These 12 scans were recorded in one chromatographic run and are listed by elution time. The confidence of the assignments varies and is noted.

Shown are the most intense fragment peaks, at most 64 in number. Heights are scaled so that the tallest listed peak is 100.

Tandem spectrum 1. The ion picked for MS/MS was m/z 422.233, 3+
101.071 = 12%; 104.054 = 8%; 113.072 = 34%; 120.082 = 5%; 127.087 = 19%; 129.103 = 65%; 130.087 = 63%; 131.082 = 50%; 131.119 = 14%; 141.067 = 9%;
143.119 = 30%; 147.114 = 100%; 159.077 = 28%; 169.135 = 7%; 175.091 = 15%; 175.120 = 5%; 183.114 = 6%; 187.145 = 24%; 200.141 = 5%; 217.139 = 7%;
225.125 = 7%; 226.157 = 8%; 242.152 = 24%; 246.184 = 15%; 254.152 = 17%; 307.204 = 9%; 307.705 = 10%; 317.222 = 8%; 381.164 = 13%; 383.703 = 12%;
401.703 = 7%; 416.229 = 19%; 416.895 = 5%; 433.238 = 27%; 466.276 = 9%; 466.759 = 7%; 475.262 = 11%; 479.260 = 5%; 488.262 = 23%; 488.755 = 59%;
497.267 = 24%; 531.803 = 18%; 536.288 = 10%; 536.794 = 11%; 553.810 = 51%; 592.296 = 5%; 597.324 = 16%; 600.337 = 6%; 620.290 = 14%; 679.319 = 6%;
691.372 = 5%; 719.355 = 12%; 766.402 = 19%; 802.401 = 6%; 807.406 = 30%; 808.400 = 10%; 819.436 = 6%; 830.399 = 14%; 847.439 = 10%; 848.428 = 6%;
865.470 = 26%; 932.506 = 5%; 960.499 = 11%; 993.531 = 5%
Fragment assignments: -
Proposed peptide: unassigned

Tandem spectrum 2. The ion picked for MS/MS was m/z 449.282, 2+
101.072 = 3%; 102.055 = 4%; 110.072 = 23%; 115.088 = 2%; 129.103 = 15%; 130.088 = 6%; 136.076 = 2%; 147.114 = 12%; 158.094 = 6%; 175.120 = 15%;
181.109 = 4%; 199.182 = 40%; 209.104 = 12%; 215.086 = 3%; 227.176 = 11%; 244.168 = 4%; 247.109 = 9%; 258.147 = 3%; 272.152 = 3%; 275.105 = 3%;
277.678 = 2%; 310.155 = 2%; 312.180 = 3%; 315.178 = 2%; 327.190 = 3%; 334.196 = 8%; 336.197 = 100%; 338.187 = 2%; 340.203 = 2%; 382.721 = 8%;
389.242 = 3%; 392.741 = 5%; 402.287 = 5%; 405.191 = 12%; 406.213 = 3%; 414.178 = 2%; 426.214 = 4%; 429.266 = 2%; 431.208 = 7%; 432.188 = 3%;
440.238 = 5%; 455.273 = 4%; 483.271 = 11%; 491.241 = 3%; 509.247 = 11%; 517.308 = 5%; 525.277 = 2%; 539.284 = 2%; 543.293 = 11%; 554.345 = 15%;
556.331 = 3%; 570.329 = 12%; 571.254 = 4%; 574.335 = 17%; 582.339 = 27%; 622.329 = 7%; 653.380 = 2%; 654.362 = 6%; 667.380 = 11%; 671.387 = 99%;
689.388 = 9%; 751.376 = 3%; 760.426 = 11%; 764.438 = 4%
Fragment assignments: 147.11: y1; 402.29: y3; 517.31: y4; 574.34: y5; 671.39: y6; 336.20: y6++; 392.74: y7++; 227.18: b2; 129.10: y1-H2O; 130.09: y1-NH3; 556.33: y5-H2O; 653.38: y6-H2O; 654.36: y6-NH3; 327.19: y6-H2O++; 199.18: a2; 426.21: int. PGDR
Proposed peptide: ILPGDRVK, probability 0.95
Molecular formula: C40H72N12O11
Bonds covered: 6 of 7
Residues the ladder does not order: R6-V7

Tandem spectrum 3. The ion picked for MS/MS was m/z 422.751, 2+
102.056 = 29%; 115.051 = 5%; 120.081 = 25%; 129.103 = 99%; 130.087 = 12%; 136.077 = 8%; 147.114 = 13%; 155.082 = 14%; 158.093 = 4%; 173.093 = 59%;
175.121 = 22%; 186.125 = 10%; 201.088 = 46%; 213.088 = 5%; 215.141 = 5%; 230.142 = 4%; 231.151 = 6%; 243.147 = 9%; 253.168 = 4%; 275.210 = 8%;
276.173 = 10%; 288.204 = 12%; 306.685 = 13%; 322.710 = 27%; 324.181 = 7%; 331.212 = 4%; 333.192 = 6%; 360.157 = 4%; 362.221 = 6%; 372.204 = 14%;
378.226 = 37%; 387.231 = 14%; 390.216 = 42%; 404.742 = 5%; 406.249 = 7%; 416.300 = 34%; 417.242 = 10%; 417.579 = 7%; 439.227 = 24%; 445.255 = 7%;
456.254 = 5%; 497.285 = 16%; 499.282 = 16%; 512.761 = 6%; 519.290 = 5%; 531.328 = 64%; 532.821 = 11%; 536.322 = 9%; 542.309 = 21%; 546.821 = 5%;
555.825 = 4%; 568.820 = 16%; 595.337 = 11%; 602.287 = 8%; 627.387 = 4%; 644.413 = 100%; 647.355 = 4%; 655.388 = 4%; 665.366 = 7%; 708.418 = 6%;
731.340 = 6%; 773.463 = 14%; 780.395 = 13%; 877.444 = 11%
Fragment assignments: 175.12: y1; 288.20: y2; 416.30: y3; 531.33: y4; 644.41: y5; 322.71: y5++; 773.46: y6; 387.23: y6++; 201.09: b2; 158.09: y1-NH3; 627.39: y5-NH3; 378.23: y6-H2O++; 173.09: a2; 102.06: imm. E
Proposed peptide: AELDKLR, probability 0.90
Molecular formula: C36H65N11O12
Bonds covered: 6 of 6
Residues the ladder does not order: none

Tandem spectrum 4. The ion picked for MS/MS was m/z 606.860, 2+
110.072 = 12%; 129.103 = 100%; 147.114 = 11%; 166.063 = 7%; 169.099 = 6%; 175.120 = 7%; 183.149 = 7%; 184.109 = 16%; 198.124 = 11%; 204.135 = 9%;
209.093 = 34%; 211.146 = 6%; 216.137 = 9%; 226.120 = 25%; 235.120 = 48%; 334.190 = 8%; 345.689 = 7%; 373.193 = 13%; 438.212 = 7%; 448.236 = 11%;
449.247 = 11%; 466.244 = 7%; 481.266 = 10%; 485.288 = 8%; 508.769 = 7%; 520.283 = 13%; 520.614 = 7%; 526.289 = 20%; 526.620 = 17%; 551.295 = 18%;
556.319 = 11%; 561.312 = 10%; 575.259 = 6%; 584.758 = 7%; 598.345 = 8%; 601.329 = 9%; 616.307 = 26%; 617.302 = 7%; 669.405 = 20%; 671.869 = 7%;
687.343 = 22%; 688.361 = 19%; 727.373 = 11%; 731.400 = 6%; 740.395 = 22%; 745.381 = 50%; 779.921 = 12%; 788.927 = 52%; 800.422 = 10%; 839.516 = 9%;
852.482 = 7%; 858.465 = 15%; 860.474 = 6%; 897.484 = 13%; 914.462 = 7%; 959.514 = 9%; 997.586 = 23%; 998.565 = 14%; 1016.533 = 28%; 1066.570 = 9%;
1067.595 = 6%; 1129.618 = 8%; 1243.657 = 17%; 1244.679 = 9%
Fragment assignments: -
Proposed peptide: no confident match

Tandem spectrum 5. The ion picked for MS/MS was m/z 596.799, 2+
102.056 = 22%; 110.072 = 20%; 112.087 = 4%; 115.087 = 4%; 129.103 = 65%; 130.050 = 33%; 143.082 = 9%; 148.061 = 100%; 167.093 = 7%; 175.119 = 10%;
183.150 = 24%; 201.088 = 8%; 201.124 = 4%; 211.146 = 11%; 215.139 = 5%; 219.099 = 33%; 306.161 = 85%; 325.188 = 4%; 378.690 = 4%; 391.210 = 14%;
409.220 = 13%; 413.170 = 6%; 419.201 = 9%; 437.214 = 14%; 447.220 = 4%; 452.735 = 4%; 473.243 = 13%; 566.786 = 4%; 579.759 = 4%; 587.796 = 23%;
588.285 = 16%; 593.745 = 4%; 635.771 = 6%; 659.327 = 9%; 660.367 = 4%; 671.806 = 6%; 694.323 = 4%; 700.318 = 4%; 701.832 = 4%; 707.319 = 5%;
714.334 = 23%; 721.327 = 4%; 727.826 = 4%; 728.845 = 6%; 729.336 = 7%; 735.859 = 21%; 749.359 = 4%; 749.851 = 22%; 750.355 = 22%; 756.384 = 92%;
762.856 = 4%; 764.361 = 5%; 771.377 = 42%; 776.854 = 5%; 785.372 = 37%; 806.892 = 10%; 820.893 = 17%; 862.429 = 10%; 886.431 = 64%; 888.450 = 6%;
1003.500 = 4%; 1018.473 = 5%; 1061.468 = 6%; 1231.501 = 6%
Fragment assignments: 175.12: y1; 473.24: y4; 659.33: y5; 756.38: y6; 378.69: y6++; 447.22: y7++; 437.21: b4; 1018.47: b9; 419.20: b4-H2O; 102.06: a1; 215.14: a2; 409.22: a4; 587.80: precursor-H2O++; 588.29: precursor-NH3++; 110.07: imm. H; 112.09: imm. R-NH3
Proposed peptide: ELGHPWPNSR, probability 0.70

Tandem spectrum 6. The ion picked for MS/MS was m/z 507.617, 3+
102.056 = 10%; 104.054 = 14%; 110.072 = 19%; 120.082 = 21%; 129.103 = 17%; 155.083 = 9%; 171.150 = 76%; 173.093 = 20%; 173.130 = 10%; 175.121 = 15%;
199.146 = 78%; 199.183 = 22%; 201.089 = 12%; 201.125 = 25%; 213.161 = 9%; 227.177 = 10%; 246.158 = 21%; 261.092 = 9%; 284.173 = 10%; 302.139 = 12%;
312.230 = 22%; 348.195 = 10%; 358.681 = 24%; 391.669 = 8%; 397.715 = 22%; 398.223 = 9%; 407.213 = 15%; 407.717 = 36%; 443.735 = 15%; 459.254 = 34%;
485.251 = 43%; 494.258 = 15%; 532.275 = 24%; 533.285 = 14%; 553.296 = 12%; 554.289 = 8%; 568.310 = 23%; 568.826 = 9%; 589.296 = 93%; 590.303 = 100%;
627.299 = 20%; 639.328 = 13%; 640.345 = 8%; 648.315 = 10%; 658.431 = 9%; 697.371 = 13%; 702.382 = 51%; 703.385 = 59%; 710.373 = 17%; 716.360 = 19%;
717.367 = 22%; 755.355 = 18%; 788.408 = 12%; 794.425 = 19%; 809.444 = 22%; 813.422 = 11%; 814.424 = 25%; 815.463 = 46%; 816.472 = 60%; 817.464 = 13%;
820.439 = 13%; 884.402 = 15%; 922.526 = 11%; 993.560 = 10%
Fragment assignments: 175.12: y1; 246.16: y2; 639.33: y6; 710.37: y7; 809.44: y8; 922.53: y9; 993.56: y10; 568.31: y12++; 201.13: b2; 173.13: a2; 110.07: imm. H
Proposed peptide: LSGQAAAIVAAHGQAR, probability 0.90
Molecular formula: C64H109N23O20
Bonds covered: 9 of 15
Residues the ladder does not order: L1-S2, G3-Q4, A11-Q14
Apparently also in the isolation window: VVIIGPSGSGK (2+, m/z 507.31): 199.15: b2; 312.23: b3; 532.28: y6; 589.30: y7; 702.38: y8; 815.46: y9

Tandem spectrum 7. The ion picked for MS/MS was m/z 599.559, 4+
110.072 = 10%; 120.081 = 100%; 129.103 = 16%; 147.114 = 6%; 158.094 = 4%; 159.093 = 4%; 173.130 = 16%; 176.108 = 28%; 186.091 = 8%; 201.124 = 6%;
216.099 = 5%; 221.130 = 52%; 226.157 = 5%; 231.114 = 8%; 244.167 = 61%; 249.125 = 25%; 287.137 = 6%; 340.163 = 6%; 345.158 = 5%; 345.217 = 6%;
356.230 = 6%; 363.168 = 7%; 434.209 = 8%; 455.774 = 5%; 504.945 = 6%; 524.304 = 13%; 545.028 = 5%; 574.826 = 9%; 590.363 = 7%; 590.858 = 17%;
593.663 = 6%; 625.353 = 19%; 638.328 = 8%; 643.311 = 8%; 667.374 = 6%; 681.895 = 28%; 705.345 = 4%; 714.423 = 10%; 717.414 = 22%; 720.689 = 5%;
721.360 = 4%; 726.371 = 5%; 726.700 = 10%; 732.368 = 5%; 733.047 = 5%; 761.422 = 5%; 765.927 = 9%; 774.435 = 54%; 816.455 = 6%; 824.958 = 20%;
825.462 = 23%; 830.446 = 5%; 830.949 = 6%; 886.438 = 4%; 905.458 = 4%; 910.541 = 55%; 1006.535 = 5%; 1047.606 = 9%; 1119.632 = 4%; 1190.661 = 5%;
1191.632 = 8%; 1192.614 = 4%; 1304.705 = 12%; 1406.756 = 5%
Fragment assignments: -
Proposed peptide: no confident match

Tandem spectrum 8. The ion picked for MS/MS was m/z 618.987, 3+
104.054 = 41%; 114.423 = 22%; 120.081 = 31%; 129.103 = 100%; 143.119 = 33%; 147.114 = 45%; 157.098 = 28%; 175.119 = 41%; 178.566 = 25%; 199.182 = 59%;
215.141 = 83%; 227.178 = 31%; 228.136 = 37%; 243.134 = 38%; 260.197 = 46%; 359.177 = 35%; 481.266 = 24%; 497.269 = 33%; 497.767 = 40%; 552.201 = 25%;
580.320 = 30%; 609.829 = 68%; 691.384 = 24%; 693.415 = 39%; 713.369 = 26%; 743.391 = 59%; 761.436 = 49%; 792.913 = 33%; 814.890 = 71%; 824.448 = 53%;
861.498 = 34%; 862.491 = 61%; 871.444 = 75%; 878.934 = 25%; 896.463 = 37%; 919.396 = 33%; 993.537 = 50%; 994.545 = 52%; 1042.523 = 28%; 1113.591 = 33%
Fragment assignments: 147.11: y1; 580.32: y5; 743.39: y6; 1042.52: y9; 1113.59: y10; 814.89: y15++; 871.44: y16++; 227.18: b2; 129.10: y1-H2O; 896.46: y8-NH3; 199.18: a2
Proposed peptide: ILDANSQAEAVYGYGRK, probability 0.90
Molecular formula: C81H127N23O27
Bonds covered: 7 of 16
Residues the ladder does not order: D3-Q7, E9-V11, G13-R16

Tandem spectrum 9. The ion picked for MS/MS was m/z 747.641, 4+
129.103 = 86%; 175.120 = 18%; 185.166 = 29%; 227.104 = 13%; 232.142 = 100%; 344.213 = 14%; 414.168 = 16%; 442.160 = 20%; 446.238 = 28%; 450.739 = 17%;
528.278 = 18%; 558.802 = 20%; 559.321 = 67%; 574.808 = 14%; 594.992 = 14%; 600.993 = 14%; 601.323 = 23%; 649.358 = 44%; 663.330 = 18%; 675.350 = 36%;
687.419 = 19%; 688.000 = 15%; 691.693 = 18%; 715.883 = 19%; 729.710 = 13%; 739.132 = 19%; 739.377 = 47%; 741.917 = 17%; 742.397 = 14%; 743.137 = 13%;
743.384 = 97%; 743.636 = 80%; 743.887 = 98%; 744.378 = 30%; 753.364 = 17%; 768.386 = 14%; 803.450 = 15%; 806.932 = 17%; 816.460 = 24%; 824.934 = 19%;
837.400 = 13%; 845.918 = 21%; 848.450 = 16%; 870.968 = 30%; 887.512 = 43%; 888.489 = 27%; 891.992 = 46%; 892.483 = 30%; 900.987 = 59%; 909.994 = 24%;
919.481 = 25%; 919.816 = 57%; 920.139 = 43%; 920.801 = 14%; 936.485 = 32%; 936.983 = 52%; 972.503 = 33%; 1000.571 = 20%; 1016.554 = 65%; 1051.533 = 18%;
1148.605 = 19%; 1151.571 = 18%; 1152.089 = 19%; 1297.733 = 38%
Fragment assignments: -
Proposed peptide: no confident match

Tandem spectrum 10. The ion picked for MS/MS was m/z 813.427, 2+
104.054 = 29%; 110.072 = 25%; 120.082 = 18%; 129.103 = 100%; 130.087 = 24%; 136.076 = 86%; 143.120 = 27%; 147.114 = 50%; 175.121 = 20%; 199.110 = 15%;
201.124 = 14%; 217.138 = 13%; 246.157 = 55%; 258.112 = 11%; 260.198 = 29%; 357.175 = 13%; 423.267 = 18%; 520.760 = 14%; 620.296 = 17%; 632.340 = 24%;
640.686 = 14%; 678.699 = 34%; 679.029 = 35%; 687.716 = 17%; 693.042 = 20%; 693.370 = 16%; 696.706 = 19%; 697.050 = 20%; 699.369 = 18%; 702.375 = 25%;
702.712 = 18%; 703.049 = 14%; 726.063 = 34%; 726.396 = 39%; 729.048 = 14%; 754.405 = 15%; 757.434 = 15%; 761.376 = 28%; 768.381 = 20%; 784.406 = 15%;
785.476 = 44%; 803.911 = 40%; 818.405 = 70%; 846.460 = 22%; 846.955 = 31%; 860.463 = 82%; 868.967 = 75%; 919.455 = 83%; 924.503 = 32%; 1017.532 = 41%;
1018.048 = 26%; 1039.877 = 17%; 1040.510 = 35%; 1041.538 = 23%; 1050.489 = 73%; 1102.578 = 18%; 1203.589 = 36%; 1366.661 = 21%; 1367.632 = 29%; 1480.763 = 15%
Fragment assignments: 147.11: y1; 260.20: y2; 423.27: y3; 699.37: y11++; 357.18: b3; 1040.51: b9; 520.76: b9++; 1203.59: b10; 1366.66: b11; 129.10: y1-H2O; 130.09: y1-NH3; 201.12: a2; 104.05: imm. M; 136.08: imm. Y
Proposed peptide: VEQPRGELMYYLK, probability 0.85
Molecular formula: C74H116N18O21S
Bonds covered: 6 of 12
Residues the ladder does not order: V1-E2, P4-M9
Apparently also in the isolation window: HRNPDGSYLERPIALKADAVMTGESIADAR (4+, m/z 814.17): 175.12: y1; 246.16: y2; 620.30: b5; 632.34: y6; 818.41: y8; 919.46: y9; 1050.49: y10

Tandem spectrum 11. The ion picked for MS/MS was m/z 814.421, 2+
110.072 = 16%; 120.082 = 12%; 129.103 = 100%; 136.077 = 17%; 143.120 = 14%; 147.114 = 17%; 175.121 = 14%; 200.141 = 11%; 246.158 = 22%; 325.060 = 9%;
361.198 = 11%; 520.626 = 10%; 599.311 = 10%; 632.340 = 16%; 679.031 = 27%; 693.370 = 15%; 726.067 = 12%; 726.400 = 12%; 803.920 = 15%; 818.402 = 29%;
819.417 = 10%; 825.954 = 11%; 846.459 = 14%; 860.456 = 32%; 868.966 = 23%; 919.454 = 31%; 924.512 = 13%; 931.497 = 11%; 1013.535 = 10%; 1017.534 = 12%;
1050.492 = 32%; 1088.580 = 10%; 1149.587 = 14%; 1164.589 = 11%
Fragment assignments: -
Proposed peptide: none found

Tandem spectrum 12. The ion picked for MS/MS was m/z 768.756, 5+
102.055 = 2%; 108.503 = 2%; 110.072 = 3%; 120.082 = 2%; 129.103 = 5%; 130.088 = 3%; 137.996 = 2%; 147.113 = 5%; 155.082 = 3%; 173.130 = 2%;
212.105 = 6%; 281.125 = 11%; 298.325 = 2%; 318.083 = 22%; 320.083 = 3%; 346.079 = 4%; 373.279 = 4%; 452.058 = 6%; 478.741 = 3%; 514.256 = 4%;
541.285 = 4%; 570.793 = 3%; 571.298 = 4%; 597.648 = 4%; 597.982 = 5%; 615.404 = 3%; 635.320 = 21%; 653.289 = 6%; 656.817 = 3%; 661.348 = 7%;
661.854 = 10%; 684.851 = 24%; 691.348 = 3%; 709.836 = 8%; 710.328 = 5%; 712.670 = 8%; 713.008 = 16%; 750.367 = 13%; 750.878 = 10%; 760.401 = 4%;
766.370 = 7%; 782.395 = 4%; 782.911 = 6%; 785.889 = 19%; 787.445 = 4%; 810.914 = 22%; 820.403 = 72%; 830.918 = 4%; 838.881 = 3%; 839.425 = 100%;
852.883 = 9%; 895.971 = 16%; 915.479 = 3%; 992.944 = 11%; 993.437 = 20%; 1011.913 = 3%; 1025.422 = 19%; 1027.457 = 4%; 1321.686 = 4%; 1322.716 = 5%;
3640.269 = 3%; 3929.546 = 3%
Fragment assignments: -
Proposed peptide: no confident match

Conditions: Experimental condition: material: cells; genotype: wild type; treatment: electron donor: ethanol; dose: 20 mM; medium: sulfate basal medium with cobalt and vitamin B12; time: mid-exponential phase. The protease used was trypsin. The measurements used Orbitrap Exploris 480 as the mass spectrometer and HCD for fragmentation.